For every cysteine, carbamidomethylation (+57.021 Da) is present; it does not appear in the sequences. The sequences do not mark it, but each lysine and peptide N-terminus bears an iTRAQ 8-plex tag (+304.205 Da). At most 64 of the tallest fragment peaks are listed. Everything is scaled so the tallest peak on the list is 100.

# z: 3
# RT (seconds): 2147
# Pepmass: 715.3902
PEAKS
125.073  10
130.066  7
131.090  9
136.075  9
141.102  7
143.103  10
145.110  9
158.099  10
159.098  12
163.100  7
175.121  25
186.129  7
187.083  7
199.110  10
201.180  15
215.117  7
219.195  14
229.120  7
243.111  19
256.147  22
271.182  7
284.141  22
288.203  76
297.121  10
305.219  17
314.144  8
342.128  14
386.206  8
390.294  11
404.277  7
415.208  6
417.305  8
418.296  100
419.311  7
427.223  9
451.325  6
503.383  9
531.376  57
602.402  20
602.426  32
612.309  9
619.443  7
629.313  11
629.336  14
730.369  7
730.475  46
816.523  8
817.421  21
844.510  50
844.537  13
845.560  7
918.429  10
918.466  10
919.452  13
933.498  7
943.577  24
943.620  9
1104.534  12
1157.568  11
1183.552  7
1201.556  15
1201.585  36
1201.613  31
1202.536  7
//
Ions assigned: 418.296 b1; 288.203 y2; 531.376 b2; 844.510 b5; 730.475 b4; 1201.585 y10; 602.426 b3; 175.121 y1; 943.577 b6; 284.141 int PW; 243.111 int QN; 342.128 int PED; 629.336 y5; 1104.534 y9; 390.294 a1; 918.466 y8; 199.110 int TP; 503.383 a2; 612.309 y5-NH3; 386.206 y3-NH3; 314.144 int AQN; 816.523 a5; 229.120 int DI; 730.369 y6; 1183.552 y10-H2O
Top hit: LLAQNVPWTSTPEDIR
Confidence: high
Mods: only the fixed ones | Formula: C89[13C]7H154N25[15N]O29 | Calculated monoisotopic mass: 2143.1580 Da | Precursor error: -4.3 ppm | Share of listed intensity explained: 59% | Backbone bonds with an ion: 12 of 15 | Measured neutral mass: 2143.149 Da

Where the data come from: Species sampled: Arachis hypogaea. Recorded for this sample: run type: fraction series; material: shell; extract: high-pH reversed-phase peptide fraction; itraq channels: mixed treatment conditions. enzyme=trypsin. The experiment used TripleTOF 5600 as its mass spectrometer.